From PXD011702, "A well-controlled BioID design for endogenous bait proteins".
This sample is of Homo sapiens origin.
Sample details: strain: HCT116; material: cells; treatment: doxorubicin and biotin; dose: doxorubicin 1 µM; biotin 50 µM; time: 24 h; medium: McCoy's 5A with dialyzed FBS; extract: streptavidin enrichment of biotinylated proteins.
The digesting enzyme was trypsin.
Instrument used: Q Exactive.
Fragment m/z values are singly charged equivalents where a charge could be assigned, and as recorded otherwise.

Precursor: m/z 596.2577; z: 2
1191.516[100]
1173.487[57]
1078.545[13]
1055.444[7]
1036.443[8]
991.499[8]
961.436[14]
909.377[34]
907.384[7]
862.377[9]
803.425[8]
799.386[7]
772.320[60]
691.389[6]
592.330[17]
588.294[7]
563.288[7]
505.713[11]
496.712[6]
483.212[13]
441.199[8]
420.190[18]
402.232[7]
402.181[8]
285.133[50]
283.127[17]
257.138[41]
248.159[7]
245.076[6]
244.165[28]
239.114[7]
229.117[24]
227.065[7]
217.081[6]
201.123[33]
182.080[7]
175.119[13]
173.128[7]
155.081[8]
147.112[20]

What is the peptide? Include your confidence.
#1 HFEETQHTY (0.95)

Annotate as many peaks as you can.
{"b6": 772.32, "b2": 285.13, "a2": 257.14, "b7": 909.38, "y3": 420.19, "y2": 283.13, "b8^2+": 505.71, "y8-H2O": 1036.44, "y3-H2O": 402.18, "y1": 182.08, "y7": 907.38, "b8-H2O^2+": 496.71}